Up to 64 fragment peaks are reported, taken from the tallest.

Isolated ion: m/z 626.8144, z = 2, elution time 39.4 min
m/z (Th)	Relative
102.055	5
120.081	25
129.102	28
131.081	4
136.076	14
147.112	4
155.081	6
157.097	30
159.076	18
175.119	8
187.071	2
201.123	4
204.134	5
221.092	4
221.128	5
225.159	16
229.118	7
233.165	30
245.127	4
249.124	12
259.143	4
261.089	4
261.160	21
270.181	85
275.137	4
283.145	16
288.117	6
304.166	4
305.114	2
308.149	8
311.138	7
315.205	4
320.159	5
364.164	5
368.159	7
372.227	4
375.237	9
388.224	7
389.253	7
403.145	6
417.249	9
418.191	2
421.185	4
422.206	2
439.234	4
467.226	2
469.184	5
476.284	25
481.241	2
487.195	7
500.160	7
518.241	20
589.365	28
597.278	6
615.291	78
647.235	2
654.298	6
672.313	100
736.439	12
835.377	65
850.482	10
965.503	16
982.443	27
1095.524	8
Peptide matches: {"TGEDNFITSIR": 0.99}
Mass error: +3.8 ppm
Explained intensity: 20%
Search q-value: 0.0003
Taxon: Psylliodes chrysocephalus
Stretches of unproven order: T1-G2, S9-I10
Ion assignments:
102.055,imm(E)
120.081,imm(F)
131.081,a2
159.076,b2
175.119,y1
288.117,b3
375.237,y3
403.145,b4
476.284,y4
500.160,b5-NH3
589.365,y5
647.235,b6-NH3
736.439,y6
850.482,y7
965.503,y8
Looks chimeric with: GVLFYGPPGC[+57.0215]GK (2+, m/z 626.31): y1 147.112, b2 157.097, y2 204.134, b3 270.181, y3 364.164, b4 417.249, y4 421.185, y5 518.241, y6 615.291, y7 672.313, y8 835.377, y9 982.443, y10 1095.524

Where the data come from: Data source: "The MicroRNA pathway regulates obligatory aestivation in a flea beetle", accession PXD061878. The origin of the sample is Psylliodes chrysocephalus. The sample: material: whole body, adult females (pool of 4). Enzyme used for proteolysis: trypsin. Which instrument and fragmentation? Q Exactive and HCD.